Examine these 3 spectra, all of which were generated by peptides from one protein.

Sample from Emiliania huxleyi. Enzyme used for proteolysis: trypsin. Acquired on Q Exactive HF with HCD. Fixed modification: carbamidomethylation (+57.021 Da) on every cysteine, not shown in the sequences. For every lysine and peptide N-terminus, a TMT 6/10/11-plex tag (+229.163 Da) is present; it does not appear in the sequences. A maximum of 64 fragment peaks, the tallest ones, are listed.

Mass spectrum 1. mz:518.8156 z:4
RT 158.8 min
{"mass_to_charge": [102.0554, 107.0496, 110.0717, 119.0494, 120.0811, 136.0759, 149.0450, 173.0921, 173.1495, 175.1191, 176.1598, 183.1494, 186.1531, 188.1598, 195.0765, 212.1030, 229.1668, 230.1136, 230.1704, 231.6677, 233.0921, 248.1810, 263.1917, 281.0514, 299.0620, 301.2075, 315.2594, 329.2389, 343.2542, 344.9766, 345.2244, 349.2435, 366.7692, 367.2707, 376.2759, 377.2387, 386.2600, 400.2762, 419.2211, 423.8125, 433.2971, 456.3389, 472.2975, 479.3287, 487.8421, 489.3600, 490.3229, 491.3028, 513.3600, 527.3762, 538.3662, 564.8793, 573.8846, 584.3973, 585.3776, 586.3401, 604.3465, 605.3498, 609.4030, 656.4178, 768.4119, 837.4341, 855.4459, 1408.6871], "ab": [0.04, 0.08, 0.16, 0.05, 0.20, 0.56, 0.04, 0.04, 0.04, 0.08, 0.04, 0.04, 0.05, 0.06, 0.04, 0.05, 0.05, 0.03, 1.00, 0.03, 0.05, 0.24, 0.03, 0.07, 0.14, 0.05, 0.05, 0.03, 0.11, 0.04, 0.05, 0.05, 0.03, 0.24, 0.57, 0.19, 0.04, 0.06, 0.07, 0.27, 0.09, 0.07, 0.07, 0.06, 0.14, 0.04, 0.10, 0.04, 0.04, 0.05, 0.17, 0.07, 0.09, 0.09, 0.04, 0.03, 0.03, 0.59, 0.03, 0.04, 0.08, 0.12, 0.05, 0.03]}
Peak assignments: 376.28 -> y1 +K | 367.27 -> y2^2 +K | 423.81 -> y3^2 +L | 487.84 -> y4^2 +Q | 538.37 -> y5^2 +T | 573.88 -> y6^2 +A | 609.40 -> y7^2 +A | 377.24 -> b1 +F | 490.32 -> b2 +I | 605.35 -> b3 +D | 768.41 -> b4 +Y | 855.45 -> b5 +S | 479.33 -> y4-NH3^2 | 564.88 -> y6-H2O^2 | 837.43 -> b5-H2O | 349.24 -> a1 | 173.09 -> AT internal | 212.10 -> TQ-H2O internal | 230.11 -> TQ internal | 120.08 -> imm F | 136.08 -> imm Y | 230.17 -> whole tag
Rank 1: FIDYSAATQLKK [confident]

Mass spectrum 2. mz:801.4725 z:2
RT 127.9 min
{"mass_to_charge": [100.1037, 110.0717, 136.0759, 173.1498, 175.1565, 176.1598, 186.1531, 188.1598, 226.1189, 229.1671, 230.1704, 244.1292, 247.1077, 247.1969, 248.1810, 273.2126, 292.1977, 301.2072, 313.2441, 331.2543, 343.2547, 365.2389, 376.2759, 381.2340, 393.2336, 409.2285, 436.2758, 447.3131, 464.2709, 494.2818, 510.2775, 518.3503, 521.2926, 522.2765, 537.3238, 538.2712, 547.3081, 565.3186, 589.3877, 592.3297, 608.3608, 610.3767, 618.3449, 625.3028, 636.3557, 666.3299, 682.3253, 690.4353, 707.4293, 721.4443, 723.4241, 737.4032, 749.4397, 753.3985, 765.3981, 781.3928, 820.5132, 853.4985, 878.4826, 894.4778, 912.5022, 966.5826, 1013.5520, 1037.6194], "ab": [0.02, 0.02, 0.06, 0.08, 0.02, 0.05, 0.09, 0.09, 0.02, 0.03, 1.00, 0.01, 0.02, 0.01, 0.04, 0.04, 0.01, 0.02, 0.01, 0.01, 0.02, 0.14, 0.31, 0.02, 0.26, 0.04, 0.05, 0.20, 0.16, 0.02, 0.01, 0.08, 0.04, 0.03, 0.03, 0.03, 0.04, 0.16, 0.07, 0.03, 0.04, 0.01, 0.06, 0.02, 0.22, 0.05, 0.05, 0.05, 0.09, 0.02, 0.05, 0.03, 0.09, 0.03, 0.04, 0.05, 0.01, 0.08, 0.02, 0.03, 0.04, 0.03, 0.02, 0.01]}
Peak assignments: 376.28 -> y1 +K | 447.31 -> y2 +A | 518.35 -> y3 +A | 589.39 -> y4 +A | 690.44 -> y5 +T | 853.50 -> y6 +Y | 966.58 -> y7 +I | 1037.62 -> y8 +A | 393.23 -> b1 +Y | 464.27 -> b2 +A | 565.32 -> b3 +T | 636.36 -> b4 +A | 749.44 -> b5 +I | 912.50 -> b6 +Y | 1013.55 -> b7 +T | 547.31 -> b3-H2O | 618.34 -> b4-H2O | 365.24 -> a1 | 436.28 -> a2 | 537.32 -> a3 | 608.36 -> a4 | 721.44 -> a5 | 226.12 -> ATA-H2O internal | 244.13 -> ATA internal | 136.08 -> imm Y | 230.17 -> whole tag
Rank 1: YATAIYTAAAK [confident]

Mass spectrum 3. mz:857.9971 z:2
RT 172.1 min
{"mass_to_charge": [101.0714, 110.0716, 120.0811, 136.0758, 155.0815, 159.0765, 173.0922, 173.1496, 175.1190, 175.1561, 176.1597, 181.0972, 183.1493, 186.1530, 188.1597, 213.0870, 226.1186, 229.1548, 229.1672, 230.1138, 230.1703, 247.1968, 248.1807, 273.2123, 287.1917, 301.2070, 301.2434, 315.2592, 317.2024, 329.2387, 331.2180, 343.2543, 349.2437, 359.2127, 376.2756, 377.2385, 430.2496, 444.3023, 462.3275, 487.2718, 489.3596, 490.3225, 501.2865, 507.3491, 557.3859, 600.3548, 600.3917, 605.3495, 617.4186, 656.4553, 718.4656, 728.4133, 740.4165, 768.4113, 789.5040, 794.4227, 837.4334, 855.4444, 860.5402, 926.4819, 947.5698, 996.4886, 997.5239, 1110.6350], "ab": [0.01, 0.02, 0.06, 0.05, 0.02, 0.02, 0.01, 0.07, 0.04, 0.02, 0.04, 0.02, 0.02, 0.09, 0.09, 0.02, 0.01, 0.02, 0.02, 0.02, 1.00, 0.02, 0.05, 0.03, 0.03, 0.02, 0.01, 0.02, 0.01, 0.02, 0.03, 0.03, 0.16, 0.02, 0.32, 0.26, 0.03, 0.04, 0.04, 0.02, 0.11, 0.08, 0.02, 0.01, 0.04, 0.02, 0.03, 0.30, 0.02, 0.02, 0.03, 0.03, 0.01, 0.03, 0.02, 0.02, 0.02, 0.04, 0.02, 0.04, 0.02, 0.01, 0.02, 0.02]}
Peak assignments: 376.28 -> y1 +K | 489.36 -> y2 +L | 617.42 -> y3 +Q | 718.47 -> y4 +T | 789.50 -> y5 +A | 860.54 -> y6 +A | 947.57 -> y7 +S | 1110.64 -> y8 +Y | 377.24 -> b1 +F | 490.32 -> b2 +I | 605.35 -> b3 +D | 768.41 -> b4 +Y | 855.44 -> b5 +S | 926.48 -> b6 +A | 997.52 -> b7 +A | 600.39 -> y3-NH3 | 837.43 -> b5-H2O | 349.24 -> a1 | 462.33 -> a2 | 740.42 -> a4 | 155.08 -> AT-H2O internal | 159.08 -> SA internal | 173.09 -> AT internal | 230.11 -> TQ internal | 101.07 -> imm Q | 120.08 -> imm F | 136.08 -> imm Y | 230.17 -> whole tag
Rank 1: FIDYSAATQLK [confident]

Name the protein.
ATP synthase O subunit mitochondrial (EMIHUDRAFT_456269, R1D9U1).

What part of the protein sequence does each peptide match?
YATAIYTAAAK (35-45), FIDYSAATQLK (171-181), FIDYSAATQLKK (171-182).

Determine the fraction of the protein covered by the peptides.
23 of the 191 residues, or 12%.